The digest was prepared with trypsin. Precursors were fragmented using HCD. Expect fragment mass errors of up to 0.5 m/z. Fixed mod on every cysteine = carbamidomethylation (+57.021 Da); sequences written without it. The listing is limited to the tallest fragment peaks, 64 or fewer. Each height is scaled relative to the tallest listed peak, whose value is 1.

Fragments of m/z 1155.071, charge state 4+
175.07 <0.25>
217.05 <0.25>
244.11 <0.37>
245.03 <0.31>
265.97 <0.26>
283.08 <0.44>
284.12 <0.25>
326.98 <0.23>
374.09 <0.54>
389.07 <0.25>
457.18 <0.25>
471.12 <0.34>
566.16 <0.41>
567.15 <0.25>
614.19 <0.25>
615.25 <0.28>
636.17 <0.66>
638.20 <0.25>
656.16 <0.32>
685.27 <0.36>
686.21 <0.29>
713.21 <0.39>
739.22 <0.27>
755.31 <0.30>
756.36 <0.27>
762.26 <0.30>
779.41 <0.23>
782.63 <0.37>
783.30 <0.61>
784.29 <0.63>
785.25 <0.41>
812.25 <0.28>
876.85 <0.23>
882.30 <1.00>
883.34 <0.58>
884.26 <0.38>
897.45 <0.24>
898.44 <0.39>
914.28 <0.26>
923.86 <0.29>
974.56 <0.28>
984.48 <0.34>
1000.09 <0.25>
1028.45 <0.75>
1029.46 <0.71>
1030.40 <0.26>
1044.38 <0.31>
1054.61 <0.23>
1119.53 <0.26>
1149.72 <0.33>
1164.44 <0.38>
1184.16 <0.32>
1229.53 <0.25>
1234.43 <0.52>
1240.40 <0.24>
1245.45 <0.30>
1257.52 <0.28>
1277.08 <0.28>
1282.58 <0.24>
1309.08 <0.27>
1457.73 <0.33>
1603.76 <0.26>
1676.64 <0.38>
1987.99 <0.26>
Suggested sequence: none found